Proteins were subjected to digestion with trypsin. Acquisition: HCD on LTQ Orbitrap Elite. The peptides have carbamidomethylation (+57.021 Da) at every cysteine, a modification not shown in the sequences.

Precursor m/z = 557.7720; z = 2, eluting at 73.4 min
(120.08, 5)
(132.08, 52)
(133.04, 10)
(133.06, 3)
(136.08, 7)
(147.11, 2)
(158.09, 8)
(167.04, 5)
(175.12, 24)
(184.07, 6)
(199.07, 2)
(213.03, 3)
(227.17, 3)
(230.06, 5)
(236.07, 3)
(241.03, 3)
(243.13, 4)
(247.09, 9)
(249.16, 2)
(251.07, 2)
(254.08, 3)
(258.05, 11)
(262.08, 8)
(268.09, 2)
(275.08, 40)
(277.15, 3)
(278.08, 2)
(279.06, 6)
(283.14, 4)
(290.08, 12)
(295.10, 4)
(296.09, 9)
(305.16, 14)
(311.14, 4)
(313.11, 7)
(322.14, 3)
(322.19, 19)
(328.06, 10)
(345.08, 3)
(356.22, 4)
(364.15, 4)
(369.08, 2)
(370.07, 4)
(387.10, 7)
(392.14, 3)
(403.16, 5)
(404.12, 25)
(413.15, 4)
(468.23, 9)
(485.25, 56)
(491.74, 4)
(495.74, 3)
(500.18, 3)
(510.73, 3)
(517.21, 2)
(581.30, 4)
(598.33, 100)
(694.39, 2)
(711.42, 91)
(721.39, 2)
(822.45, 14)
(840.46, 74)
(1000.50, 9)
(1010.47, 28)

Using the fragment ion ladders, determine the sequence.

Taking the precursor at m/z 557.7720 with its charge of 2+, we get a neutral mass of 1113.529 Da.

Beginning at water plus a proton (19.018), read the y ions from the C-terminus:
y1 175.12: +156.10 = R
y2 322.19: +147.07 = F
y3 485.25: +163.06 = Y
y4 598.33: +113.08 = L/I
y5 711.42: +113.09 = L/I
y6 840.46: +129.04 = E
y7 1000.50: +160.04 = C(+57.02)
End of the y ladder to MH+: 114.04 = N

b series, N-terminal residue first, counted from a proton (1.007):
b2 275.08: +274.07 = perhaps C(+57.02) + N (order unknown)
b3 404.12: +129.04 = E
b4 517.21: +113.09 = L/I

Answer: the peptide is NCEILYFR, with calculated mass 1113.528 Da. The ladders do not distinguish L from I.

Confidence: 99%
What each peak is:
ion	m/z
y1	175.12
y2	322.19
y3	485.25
y4	598.33
y5	711.42
y6	840.46
y7	1000.50
b2	275.08
b3	404.12
b4	517.21
y1-NH3	158.09
y2-NH3	305.16
y3-NH3	468.23
y4-NH3	581.30
y5-NH3	694.39
y6-H2O	822.45
y7-H2O(2+)	491.74
b2-NH3	258.05
b3-NH3	387.10
b4-NH3	500.18
a2	247.09
int IL	227.17
int EI	243.13
int LY-CO	249.16
int CE-CO	262.08
int LY	277.15
int YF-CO	283.14
int CE	290.08
int YF	311.14
int EIL	356.22
int CEI	403.16
imm F	120.08
imm C(cam)	133.04
imm Y	136.08